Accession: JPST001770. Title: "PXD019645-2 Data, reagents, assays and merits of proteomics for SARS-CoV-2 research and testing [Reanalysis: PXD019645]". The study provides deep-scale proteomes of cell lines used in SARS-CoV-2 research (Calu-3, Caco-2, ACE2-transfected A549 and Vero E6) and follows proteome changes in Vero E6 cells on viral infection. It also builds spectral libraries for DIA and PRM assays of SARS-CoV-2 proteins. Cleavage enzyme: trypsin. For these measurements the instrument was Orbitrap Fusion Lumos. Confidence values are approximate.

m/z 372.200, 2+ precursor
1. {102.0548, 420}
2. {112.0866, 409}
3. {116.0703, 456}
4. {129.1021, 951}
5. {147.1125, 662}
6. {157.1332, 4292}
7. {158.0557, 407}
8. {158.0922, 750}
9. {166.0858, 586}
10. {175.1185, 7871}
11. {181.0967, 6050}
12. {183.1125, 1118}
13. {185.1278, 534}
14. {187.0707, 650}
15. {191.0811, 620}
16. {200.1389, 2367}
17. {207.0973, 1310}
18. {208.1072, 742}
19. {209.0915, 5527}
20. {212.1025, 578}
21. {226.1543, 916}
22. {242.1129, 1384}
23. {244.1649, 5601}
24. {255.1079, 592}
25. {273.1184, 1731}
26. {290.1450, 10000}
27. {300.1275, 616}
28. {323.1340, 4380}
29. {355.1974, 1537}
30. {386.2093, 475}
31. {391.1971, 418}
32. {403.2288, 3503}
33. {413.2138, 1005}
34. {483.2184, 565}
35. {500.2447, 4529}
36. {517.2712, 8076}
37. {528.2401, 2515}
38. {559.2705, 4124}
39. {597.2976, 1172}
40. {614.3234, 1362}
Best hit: ALGEEPK 0.80
Precursor neutral mass: 742.385 Da
Matched peaks:
244.1649: y2
157.1332: a2
559.2705: y5
355.1974: y3-H2O
129.1021: y1-H2O
226.1543: y2-H2O
147.1125: y1
185.1278: b2
102.0548: immonium E